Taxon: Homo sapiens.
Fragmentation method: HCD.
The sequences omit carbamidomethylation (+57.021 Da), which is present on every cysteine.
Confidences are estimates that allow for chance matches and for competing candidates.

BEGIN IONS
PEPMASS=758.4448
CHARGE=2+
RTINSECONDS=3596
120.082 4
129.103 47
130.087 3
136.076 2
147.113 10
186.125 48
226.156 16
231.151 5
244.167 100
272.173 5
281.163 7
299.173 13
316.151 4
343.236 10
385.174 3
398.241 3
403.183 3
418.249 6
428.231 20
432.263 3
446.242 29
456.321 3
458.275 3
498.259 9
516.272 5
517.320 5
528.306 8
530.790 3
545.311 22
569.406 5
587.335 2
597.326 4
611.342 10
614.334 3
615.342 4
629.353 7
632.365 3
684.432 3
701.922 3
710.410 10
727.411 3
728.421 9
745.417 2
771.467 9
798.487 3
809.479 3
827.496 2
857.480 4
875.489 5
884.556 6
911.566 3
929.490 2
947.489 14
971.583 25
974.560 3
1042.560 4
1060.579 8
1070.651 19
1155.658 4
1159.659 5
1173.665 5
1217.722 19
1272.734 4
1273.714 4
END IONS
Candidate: [+42.0106]-QKFVSISDLLVPK (confidence 0.99)
Monoisotopic mass: 1514.8708 Da; Explained intensity: 71%; From protein: Rab GDP dissociation inhibitor beta (GDI2, P50395); Organism: Homo sapiens; Observed mass: 1514.875 Da
Peaks accounted for: imm F at 120.082; y1-H2O at 129.103; y1-NH3 at 130.087; y1 at 147.113; y2-H2O at 226.156; y2 at 244.167; b2-H2O at 281.163; b2 at 299.173; internal ISD at 316.151; y3 at 343.236; internal SISD at 403.183; a3 at 418.249; b3-H2O at 428.231; b3 at 446.242; y4 at 456.321; a4 at 517.320; b9(2+) at 530.790; b4 at 545.311; y5 at 569.406; b10(2+) at 587.335; b5-H2O at 614.334; y6 at 684.432; b6-H2O at 727.411; y7 at 771.467; y8 at 884.556; b8 at 947.489; y9 at 971.583; b9-H2O at 1042.560; b9 at 1060.579; y10 at 1070.651; b10-H2O at 1155.658; b10 at 1173.665; y11 at 1217.722; b11 at 1272.734